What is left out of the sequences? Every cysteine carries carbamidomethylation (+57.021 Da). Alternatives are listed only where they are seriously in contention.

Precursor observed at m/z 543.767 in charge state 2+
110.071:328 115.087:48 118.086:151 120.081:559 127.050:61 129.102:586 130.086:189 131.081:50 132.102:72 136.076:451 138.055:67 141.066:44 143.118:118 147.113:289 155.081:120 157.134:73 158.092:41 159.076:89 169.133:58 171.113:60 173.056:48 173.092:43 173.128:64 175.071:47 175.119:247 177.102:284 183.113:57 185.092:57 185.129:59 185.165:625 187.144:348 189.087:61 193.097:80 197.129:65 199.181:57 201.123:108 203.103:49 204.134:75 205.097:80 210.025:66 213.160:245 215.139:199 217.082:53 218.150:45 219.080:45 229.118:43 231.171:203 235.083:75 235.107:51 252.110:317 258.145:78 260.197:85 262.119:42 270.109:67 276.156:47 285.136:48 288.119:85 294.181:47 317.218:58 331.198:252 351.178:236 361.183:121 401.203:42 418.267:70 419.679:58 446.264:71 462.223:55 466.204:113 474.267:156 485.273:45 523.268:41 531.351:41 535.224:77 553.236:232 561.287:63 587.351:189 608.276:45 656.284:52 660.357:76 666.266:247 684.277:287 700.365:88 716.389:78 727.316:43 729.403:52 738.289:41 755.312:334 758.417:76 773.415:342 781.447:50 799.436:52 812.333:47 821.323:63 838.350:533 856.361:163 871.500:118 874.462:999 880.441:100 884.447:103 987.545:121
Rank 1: NHVDSMATLV
Est. probability: 0.99
Not ruled out: n/a
Mods: none
Elemental formula: C45H75N13O16S
Calculated mass: 1085.5175 Da
Matched intensity: 27%
Backbone bonds with an ion: 8 of 9
Residues the ladder does not order: N1-H2
Peaks accounted for:
b(8)-H2O+: 838.35
b(7)+: 755.31
H immonium: 110.07
b(2)+: 252.11
b(6)+: 684.28
b(6)-H2O+: 666.27
y(2)-H2O+: 213.16
b(3)+: 351.18
b(5)+: 553.24
y(2)+: 231.17
b(8)+: 856.36
y(1)+: 118.09
b(4)+: 466.20
b(5)-H2O+: 535.22
b(2)-NH3+: 235.08
b(8)-H2O++: 419.68
a(6)+: 656.28
a(7)+: 727.32
b(7)-NH3+: 738.29

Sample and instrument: Enzymatic digestion was performed using trypsin. Tandem mass spectra were obtained on Orbitrap Exploris 480 by means of HCD fragmentation.